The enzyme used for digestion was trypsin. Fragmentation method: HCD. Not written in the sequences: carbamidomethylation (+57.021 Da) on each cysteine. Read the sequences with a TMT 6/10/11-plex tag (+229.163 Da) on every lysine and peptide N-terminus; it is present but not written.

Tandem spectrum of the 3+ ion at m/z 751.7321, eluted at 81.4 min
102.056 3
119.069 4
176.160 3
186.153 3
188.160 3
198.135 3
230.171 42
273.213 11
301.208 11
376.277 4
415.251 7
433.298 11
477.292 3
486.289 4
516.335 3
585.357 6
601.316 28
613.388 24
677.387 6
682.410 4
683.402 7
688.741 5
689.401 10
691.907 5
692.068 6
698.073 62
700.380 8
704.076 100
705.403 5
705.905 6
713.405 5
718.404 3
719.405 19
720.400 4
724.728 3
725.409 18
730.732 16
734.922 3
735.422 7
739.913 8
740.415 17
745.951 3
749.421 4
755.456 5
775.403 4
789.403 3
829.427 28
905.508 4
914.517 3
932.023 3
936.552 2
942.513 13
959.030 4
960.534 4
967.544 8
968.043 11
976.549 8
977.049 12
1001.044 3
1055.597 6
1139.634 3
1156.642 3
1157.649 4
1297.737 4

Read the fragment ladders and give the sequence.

Charge 3+ and m/z 751.7321 put the neutral mass of the precursor at 2252.174 Da.

For the y series, read from the C-terminus and start from water plus a proton (19.018):
y1 376.277: +357.259 = K(+229.16)
y2 433.298: +57.021 = G
y4 677.387: +244.089 = possibly D + E, or M(+15.99) + P (order not shown)
Last y -> MH+ (whole peptide): 1575.79 = a gap that this step does not resolve

Take a proton (1.007) as the start and read the b series from the N-terminus:
b1 301.208: +300.201 = A with the terminal +229.16
b2 415.251: +114.043 = N
b3 486.289: +71.038 = A
b4 601.316: +115.027 = D
b5 700.380: +99.064 = V
b6 829.427: +129.047 = E
b7 942.513: +113.086 = L/I
b8 1055.597: +113.084 = L/I
b9 1156.642: +101.045 = T

Across the two ladders, b 1156.642 to the complement of y 677.387: 420.16 = a gap that this step does not resolve

Partial sequence: ANADVELLT[420.16][244.089]GK. Each L may be isoleucine.

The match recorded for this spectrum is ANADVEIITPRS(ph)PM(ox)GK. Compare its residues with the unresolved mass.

420.16: PRS(ph), 420.152 by calculation
244.089: PM(ox), 244.088 by calculation
Whole peptide: calculated 2252.164 Da, measured 2252.174.

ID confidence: very high
Assigned peaks:
102.056  imm. E
230.171  whole tag
273.213  a1
301.208  b1
376.277  y1
415.251  b2
433.298  y2
486.289  b3
516.335  y3-CH4SO
601.316  b4
613.388  y4-CH4SO
677.387  y4
700.380  b5
705.403  b11(2+)
705.905  b11(2+) M+1
739.913  b12-H3PO4(2+)
829.427  b6
914.517  a7
942.513  b7
1055.597  b8
1156.642  b9
1157.649  b9 M+1